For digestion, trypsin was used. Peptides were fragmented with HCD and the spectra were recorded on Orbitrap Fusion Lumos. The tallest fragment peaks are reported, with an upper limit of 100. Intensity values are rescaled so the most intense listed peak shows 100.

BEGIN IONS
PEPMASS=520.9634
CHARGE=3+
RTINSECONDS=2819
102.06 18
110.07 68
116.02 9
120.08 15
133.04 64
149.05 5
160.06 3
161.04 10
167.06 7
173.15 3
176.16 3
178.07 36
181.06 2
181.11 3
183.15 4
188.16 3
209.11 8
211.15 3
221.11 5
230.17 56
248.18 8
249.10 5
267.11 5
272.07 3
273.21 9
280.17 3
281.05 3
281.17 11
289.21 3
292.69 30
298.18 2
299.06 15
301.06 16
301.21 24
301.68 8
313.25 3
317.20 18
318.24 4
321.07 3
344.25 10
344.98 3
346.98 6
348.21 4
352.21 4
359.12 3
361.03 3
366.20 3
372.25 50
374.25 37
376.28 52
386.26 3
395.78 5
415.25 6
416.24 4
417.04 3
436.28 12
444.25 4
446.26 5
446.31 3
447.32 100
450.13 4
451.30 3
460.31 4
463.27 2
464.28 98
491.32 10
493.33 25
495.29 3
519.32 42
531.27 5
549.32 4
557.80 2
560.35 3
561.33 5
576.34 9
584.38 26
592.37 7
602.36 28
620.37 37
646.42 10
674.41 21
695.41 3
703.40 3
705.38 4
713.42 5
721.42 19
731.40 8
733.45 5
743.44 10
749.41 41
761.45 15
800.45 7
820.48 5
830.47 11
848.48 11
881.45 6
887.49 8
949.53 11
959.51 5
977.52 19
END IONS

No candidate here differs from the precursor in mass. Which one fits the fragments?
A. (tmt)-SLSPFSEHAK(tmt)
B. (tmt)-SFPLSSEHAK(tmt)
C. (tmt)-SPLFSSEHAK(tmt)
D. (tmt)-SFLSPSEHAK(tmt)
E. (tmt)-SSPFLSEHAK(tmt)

Answer: B
Match counts for b and y ions: 11 for A, 17 for B, 14 for C, 13 for D and 11 for E.

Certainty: firm
Assigned peaks:
376.28: y1
447.32: y2
584.38: y3
292.69: y3++
713.42: y4
800.45: y5
887.49: y6
444.25: y6++
549.32: y8++
317.20: b1
464.28: b2
561.33: b3
674.41: b4
761.45: b5
848.48: b6
977.52: b7
557.80: b8++
695.41: y4-H2O
348.21: y4-H2O++
446.26: b2-H2O
743.44: b5-H2O
830.47: b6-H2O
959.51: b7-H2O
289.21: a1
436.28: a2
646.42: a4
733.45: a5
820.48: a6
949.53: a7
181.11: internal HA-CO
183.15: internal PL-CO
209.11: internal HA
211.15: internal PL
249.10: internal EH-H2O
267.11: internal EH
280.17: internal PLS-H2O
298.18: internal PLS
102.06: immonium E
110.07: immonium H
120.08: immonium F
230.17: intact tag